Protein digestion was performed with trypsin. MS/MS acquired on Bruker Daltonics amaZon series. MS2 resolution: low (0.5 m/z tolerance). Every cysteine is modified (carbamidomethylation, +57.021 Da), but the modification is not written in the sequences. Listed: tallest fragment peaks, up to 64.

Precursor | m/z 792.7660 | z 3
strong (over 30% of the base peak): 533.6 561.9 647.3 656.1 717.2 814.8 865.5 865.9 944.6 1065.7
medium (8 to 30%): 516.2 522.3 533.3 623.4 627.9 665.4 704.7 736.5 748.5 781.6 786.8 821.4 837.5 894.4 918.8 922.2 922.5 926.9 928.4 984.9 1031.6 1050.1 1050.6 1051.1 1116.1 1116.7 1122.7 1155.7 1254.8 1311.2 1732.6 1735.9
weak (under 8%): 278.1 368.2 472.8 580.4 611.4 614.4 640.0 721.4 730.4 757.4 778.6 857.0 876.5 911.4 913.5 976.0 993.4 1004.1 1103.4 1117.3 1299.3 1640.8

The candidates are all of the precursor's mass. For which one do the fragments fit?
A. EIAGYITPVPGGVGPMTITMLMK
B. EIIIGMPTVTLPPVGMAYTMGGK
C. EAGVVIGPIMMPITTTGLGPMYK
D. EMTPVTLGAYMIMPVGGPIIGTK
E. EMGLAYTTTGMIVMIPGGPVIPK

A, EIAGYITPVPGGVGPMTITMLMK. Tally of matched b and y ions: 24 for A, 1 for B, 1 for C, 0 for D and 3 for E.

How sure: 99%
Labelled peaks:
278.1: y2 +MK
522.3: y4 +ML
623.4: y5 +T
736.5: y6 +I
837.5: y7 +T
1065.7: y9 +PM
533.6: y9 2+
1122.7: y10 +G
561.9: y10 2+
611.4: y11 2+ +V
640.0: y12 2+ +G
717.2: y14 2+ +PG
814.8: y16 2+ +PV
865.9: y17 2+ +T
922.2: y18 2+ +I
748.5: b7
944.6: b9 +PV
472.8: b9 2+
1155.7: b12 +PGG
1254.8: b13 +V
627.9: b13 2+
1640.8: b17
821.4: b17 2+
928.4: b19 2+ +IT
1050.1: b21 2+ +ML
757.4: y15-H2O 2+
730.4: b7-H2O
1735.9: b18-H2O
647.3: b6 or b14-H2O 2+
786.8: parent-H2O 3+